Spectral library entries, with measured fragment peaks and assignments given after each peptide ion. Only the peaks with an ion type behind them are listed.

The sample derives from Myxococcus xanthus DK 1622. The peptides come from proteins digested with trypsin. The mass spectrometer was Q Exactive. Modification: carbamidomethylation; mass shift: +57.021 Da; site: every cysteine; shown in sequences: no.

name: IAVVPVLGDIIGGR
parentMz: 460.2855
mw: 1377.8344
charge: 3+
mz: [402.2464,289.1624,687.3788,284.1967,185.1286,197.1288,515.3303,800.4636,169.1336,383.2645,482.2594,480.3172,286.1393,579.3895,157.1332,355.2687,630.3607,175.1185,272.1352,158.0923,692.4739,498.7949,310.2114,171.1130,899.5253,296.1945,112.0873]
ab: [1000,937,811,671,520,431,351,334,333,320,318,310,300,210,209,201,196,196,188,103,101,96,88,80,79,60,57]
annotation: ["y4","y3","y7","b3","b2","internal VP","y5","y8","internal VP-CO","b4","internal PVLGD","b5","internal LGD","b6","a2","a4","y6","y1","y3-NH3","y1-NH3","b7","y10++","internal PVL","internal AV","y9","internal VVP","imm(R-NH3)"]
Confidence: high